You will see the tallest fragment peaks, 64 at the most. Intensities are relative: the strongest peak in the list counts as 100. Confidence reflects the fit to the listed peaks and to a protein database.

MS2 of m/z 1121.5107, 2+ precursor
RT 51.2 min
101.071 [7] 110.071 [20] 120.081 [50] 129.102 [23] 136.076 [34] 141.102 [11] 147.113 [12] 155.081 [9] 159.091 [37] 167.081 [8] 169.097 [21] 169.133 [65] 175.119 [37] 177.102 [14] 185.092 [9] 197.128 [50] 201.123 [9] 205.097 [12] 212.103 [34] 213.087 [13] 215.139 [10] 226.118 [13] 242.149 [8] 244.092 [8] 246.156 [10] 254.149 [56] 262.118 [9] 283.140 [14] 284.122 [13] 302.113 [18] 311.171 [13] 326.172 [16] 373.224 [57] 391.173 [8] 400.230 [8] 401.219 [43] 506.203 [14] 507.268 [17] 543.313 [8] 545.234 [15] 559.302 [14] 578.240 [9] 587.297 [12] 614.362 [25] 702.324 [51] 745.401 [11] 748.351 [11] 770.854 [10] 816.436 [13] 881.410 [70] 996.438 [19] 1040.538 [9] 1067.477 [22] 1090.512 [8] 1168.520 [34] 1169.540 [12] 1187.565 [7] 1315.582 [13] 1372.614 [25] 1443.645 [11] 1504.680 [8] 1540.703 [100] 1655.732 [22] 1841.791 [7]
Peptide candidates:
* PVGFWDPAGFTADGSTENFAR: confident
Modified residues: none; Formula: C102H140N26O32; Calculated mass: 2241.0127 Da; Share of listed intensity explained: 73%; Bond coverage: 15 of 20; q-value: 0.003; Measured neutral mass: 2241.007 Da
Marked peaks:
F immonium	120.081
internal-PA-CO	141.102
W immonium	159.091
internal-PA	169.097
a2	169.133
y1	175.119
internal-GF-CO	177.102
internal-DP-CO	185.092
b2	197.128
internal-GF	205.097
internal-DP	213.087
internal-PAG	226.118
internal-EN	244.092
y2	246.156
b3	254.149
internal-NF	262.118
internal-DPA	284.122
internal-WD	302.113
a4	373.224
b4	401.219
internal-GFWD	506.203
y4	507.268
a5	559.302
b5	587.297
b6	702.324
y15(2+)	770.854
y8	881.410
y9	996.438
y10	1067.477
y11	1168.520
y12	1315.582
y13	1372.614
y14	1443.645
y15	1540.703
y16	1655.732
y17	1841.791

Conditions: Taxonomy: Prorocentrum donghaiense. Sample conditions: material: cells (field phytoplankton); setting: coastal sea, dinoflagellate bloom area; extract: tryptic peptides, high-pH reversed-phase fraction. The proteins were cleaved with trypsin. MS2 spectra: HCD, acquired on Q Exactive HF.